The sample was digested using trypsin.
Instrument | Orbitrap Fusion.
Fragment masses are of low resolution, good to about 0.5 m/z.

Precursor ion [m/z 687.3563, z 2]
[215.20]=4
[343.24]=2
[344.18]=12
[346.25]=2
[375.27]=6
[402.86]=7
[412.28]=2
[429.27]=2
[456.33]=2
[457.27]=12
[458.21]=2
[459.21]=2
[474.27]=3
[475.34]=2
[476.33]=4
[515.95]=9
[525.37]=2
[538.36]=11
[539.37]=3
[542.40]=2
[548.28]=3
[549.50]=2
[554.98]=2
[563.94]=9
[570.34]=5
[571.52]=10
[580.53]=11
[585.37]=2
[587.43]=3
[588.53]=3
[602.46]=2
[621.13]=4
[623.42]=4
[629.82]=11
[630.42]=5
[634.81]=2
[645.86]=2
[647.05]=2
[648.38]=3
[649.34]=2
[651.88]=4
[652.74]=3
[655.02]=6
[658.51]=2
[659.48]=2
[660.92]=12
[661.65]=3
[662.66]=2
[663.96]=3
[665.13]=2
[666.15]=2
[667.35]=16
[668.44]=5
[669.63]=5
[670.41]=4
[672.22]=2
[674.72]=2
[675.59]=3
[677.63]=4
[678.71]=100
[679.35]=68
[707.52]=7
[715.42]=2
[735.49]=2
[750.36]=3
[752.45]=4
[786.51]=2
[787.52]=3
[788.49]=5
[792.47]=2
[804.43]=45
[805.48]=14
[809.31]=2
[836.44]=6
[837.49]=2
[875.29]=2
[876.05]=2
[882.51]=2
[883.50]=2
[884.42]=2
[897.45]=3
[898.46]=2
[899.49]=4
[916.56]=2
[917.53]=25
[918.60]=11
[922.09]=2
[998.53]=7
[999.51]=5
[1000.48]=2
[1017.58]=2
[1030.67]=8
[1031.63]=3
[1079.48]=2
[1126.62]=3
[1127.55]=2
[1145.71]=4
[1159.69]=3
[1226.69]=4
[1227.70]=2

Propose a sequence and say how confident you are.
DVELLHEYSLR
Certainty: near certain, 99%

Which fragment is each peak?
| m/z | ion |
|---|---|
| 375.27 | y3 |
| 538.36 | y4 |
| 667.35 | y5 |
| 804.43 | y6 |
| 917.53 | y7 |
| 1030.67 | y8 |
| 515.95 | y8 2+ |
| 1159.69 | y9 |
| 580.53 | y9 2+ |
| 629.82 | y10 2+ |
| 215.20 | b2 |
| 344.18 | b3 |
| 457.27 | b4 |
| 570.34 | b5 |
| 707.52 | b6 |
| 836.44 | b7 |
| 899.49 | y7-H2O |
| 571.52 | y9-H2O 2+ |
| 542.40 | a5 |
| 678.71 | precursor-H2O 2+ |
| 458.21 | b4 isotope |
| 539.37 | y4 isotope |
| 668.44 | y5 isotope |
| 805.48 | y6 isotope |
| 837.49 | b7 isotope |
| 918.60 | y7 isotope |
| 1031.63 | y8 isotope |

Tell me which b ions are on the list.
b2, b3, b4, b5, b6 and b7.

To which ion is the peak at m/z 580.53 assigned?
Identity of m/z 580.53: y9 2+ - the last 9 residues (ELLHEYSLR), charge 2+.

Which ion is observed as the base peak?
You are looking at precursor-H2O 2+ at m/z 678.71, which corresponds to the whole peptide after loss of water.